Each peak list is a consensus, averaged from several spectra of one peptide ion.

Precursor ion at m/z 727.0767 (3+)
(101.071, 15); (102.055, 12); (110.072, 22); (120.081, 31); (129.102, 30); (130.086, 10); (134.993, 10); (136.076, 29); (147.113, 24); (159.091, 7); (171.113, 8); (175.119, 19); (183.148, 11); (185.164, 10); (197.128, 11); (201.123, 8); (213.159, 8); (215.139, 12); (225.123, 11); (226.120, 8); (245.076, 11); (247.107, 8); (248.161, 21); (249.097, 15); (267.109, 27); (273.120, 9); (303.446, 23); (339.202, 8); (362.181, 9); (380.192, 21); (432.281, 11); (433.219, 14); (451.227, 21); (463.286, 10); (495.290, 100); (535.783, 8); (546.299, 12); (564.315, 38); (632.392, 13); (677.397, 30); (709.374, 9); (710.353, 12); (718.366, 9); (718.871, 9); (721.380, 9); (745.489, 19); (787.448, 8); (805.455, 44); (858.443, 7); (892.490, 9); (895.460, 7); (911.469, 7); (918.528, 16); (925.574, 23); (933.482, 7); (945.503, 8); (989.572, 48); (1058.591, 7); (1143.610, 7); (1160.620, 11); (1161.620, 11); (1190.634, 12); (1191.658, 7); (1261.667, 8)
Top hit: EHLAILQLTGNPM[Oxidation]LTVALTK (confidence 0.99)
Elemental formula: C97H167N25O29S | Theoretical neutral mass: 2178.2082 Da | Share of listed intensity explained: 73% | Backbone bonds with an ion: 14 of 19 | Protein match: Selenocysteine-specific elongation factor (selB, P14081) | Position in protein: 94-113
Interpreted peaks:
ion	m/z
immonium Q	101.071
a1+	102.055
immonium H	110.072
y1-H2O+	129.102
y1-NH3+	130.086
y1+	147.113
internal VA	171.113
internal LT-H2O	197.128
internal TV	201.123
internal LT	215.139
b4++	226.120
y2+	248.161
b2-H2O+	249.097
b2+	267.109
internal TGN	273.120
b6++	339.202
b3-H2O+	362.181
b3+	380.192
y4+	432.281
b4-H2O+	433.219
b4+	451.227
y9-CH4SO++	463.286
y9++	495.290
b5-H2O+	546.299
b5+	564.315
y6+	632.392
b6+	677.397
b13-NH3++	709.374
y7+	745.489
b7-H2O+	787.448
b7+	805.455
b8+	918.528
y9-CH4SO+	925.574
y9+	989.572
b10-H2O+	1058.591
y11-NH3+	1143.610
y11+	1160.620
y11+ isotope	1161.620
b11+	1190.634
y12+	1261.667

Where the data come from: Organism of origin: Escherichia coli. Fragmentation: HCD.